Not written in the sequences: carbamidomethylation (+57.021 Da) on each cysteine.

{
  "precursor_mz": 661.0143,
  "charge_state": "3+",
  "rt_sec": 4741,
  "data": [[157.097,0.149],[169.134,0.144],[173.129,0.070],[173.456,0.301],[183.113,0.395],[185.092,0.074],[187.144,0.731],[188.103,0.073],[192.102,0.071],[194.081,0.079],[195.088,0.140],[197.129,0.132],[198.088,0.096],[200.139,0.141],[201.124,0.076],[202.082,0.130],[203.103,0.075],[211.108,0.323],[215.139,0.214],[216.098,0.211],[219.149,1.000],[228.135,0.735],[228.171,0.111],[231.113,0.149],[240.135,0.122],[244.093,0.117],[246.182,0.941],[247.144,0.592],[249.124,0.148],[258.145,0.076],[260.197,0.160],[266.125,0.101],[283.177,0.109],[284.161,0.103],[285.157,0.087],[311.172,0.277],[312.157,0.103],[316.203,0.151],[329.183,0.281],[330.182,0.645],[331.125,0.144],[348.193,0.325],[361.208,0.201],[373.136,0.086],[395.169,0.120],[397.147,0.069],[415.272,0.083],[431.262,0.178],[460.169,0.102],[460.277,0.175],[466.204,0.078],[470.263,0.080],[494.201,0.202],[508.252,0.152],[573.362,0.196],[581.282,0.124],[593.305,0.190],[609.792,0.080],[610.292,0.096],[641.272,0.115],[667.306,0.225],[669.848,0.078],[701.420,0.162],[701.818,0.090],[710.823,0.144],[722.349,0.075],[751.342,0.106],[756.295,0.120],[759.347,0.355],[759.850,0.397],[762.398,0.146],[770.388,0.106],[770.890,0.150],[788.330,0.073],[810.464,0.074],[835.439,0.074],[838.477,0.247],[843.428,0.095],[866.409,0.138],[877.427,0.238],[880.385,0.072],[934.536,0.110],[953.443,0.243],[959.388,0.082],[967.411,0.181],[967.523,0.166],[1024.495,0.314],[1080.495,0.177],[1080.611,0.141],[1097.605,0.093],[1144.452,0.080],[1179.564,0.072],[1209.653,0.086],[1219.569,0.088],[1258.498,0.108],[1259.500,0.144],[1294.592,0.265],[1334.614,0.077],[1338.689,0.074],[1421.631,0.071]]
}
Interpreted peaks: [(200.139, "a_2"), (211.108, "b_2-NH3"), (228.135, "b_2"), (228.171, "y_2-H2O"), (246.182, "y_2"), (311.172, "b_3-H2O"), (312.157, "b_3-NH3"), (329.183, "b_3"), (331.125, "internal-SNE"), (361.208, "y_3"), (373.136, "internal-NEE"), (395.169, "internal-EHQ"), (460.169, "internal-SNEE"), (460.277, "y_4"), (508.252, "internal-IEHQ"), (573.362, "y_5"), (669.848, "y_11 2+"), (701.420, "y_6"), (770.388, "y_13 2+"), (770.890, "y_13 2+ M+1"), (838.477, "y_7"), (967.523, "y_8"), (1080.611, "y_9"), (1209.653, "y_10"), (1338.689, "y_11")]
Rank 1: LNTLSNEEIEHQIVDVK - 0.70; else INTLSNEEIEHQIVDVK - 0.25

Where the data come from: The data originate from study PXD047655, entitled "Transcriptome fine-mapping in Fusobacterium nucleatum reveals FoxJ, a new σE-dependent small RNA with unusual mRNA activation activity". The sample is from Fusobacterium nucleatum subsp. nucleatum ATCC 23726. Sample details: strain: ATCC 23726; material: cells; genome: NZ_CP028109.1. Proteins were proteolysed with trypsin. Instrument: Orbitrap Fusion (fragmentation by HCD).